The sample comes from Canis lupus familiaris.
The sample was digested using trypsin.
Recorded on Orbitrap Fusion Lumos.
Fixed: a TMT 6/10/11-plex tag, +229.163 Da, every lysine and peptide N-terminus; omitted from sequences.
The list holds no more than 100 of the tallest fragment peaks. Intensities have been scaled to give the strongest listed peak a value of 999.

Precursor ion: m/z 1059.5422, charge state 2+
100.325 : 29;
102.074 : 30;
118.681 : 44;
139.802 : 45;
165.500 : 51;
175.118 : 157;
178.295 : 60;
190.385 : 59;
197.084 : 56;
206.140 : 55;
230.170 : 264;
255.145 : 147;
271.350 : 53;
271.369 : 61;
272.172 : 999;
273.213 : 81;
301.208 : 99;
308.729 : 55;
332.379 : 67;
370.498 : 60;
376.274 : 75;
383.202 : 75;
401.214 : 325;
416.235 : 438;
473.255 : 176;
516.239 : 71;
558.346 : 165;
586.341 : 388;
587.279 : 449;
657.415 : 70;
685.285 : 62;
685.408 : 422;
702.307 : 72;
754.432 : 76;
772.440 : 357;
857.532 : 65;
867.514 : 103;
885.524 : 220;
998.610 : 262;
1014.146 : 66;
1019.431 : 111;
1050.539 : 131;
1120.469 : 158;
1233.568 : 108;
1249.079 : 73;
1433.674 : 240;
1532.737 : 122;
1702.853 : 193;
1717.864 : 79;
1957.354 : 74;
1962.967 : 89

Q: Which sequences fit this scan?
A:
1. ADGLVSLLTTSEDADEPR - 99%

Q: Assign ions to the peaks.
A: y1+ +R (175.12), y2+ +P (272.17), y3+ +E (401.21), y4+ +D (516.24), y5+ +A (587.28), y6+ +D (702.31), y9+ +TSE (1019.43), y10+ +T (1120.47), y11+ +L (1233.57), y13+ +SL (1433.67), y14+ +V (1532.74), y16+ +GL (1702.85), b1+ +A (301.21), b2+ +D (416.24), b3+ +G (473.26), b4+ +L (586.34), b5+ +V (685.41), b6+ +S (772.44), b7+ +L (885.52), b8+ +L (998.61), b15+ (1717.86), y2-NH3+ (255.15), y3-H2O+ (383.20), y6-NH3+ (685.29), b6-H2O+ (754.43), b7-H2O+ (867.51), a1+ (273.21), a4+ (558.35), a5+ (657.42), a7+ (857.53), precursor-H2O++ (1050.54), whole tag (230.17)

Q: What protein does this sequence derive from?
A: Galactokinase (GALK1, Q9GKK4), residues 69 to 86 (other genes whose proteins hold it: 2).

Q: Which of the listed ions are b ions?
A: b1, b2, b3, b4, b5, b6, b7, b8 and b15.

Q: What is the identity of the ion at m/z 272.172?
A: You are looking at y2+ at m/z 272.172, which corresponds to the last 2 residues (PR), charge 1+.